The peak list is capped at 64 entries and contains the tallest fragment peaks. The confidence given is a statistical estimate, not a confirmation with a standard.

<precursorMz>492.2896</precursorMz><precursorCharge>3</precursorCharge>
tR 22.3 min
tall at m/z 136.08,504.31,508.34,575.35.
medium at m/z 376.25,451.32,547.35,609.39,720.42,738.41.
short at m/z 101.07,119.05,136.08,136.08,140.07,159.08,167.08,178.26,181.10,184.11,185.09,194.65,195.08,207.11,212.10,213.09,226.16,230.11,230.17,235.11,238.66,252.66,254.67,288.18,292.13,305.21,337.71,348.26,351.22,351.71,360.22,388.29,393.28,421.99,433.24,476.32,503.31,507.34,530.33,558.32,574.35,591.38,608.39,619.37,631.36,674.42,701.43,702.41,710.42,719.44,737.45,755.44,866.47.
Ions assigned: 451.32 [y1], 226.16 [y1^2], 508.34 [y2], 254.67 [y2^2], 609.39 [y3], 737.45 [y4], 376.25 [b1], 504.31 [b2], 575.35 [b3], 738.41 [b4], 866.47 [b5], 591.38 [y3-H2O], 719.44 [y4-H2O], 720.42 [y4-NH3], 360.22 [y4-H2O^2], 558.32 [b3-NH3], 348.26 [a1], 476.32 [a2], 547.35 [a3], 710.42 [a4], 159.08 [internal TG], 207.11 [internal AY-CO], 212.10 [internal QT-H2O], 230.11 [internal QT], 235.11 [internal AY], 292.13 [internal YQ], 101.07 [immonium Q], 136.08 [immonium Y], 305.21 [intact tag]
Ranked matches:
#1 [TMTpro]-AQAYQTGK[TMTpro] (confident, 99%)
Modified residues: a TMTpro tag on the N-terminus and a TMTpro tag on K8
Formula: C53[13C]14H109N13[15N]4O19
Calculated mass: 1473.8437 Da
Error: +2.2 ppm
From protein: Endoplasmin (Hsp90b1, P08113)
Protein positions: 664-671
Species: Mus musculus
Precursor neutral mass: 1473.847 Da
Order not fixed by the main ion series: none

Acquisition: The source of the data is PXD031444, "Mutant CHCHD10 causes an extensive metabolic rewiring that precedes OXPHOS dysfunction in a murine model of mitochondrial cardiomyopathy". Organism(s): Mus musculus. Experimental condition: material: heart. The protease used was trypsin. The measurements used Orbitrap Fusion Lumos as the mass spectrometer and HCD for fragmentation.